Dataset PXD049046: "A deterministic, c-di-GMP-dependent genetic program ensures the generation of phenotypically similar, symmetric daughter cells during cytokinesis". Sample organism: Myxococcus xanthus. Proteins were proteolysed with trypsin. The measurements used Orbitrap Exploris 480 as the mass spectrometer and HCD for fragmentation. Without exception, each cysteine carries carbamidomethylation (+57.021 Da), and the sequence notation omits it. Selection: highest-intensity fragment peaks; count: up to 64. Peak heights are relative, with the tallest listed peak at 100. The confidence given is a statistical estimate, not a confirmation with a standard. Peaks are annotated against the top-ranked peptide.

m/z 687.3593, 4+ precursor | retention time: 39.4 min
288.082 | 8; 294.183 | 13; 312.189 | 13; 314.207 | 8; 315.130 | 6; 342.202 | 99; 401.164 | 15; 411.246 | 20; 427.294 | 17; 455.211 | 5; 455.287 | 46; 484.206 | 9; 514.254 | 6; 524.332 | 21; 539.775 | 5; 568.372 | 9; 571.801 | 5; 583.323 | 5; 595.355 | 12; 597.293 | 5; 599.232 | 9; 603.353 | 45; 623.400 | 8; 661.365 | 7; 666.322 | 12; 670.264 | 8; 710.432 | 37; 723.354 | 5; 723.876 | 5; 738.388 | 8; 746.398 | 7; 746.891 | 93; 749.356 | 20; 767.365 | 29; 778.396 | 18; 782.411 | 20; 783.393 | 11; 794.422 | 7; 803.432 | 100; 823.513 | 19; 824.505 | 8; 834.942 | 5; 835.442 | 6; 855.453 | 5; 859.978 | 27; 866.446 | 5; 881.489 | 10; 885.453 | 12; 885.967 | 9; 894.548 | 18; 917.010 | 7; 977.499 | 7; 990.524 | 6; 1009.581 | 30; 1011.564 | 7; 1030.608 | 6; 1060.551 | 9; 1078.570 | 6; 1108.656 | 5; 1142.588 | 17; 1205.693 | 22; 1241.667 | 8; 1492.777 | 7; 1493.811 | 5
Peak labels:
y5+ 583.32
y7+ 782.41
y8+ 881.49
y11+ 1142.59
y11++ 571.80
y12+ 1241.67
y15++ 778.40
y16++ 834.94
y17++ 885.45
y19++ 990.52
b6+ 666.32
b7+ 767.37
b9+ 977.50
b10+ 1078.57
b10++ 539.78
b7-H2O+ 749.36
b10-H2O+ 1060.55
y16++ isotope 835.44
Candidate sequences:
* THLQDATPLTLGQEVGGFVAQLDHAK (confidence 90%)
Mass error: -0.2 ppm; Bond coverage: 10 of 25; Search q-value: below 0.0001; Protein: Fumarate hydratase class II (fumC, P95331); Organism: Myxococcus xanthus; Precursor neutral mass: 2745.408 Da; Residues whose order the peaks leave open: T1-A6, P8-L9, G12-E14, G16-F18, A20-Q21, L22-K26
Likely co-fragmented peptide: LDILINGDPVDALSVIVHR (3+), giving b3+ 342.20, y3+ 411.25, b4+ 455.29, y4+ 524.33, b5+ 568.37, y5+ 623.40, y6+ 710.43, y7+ 823.51, y8+ 894.55, y9+ 1009.58, y11+ 1205.69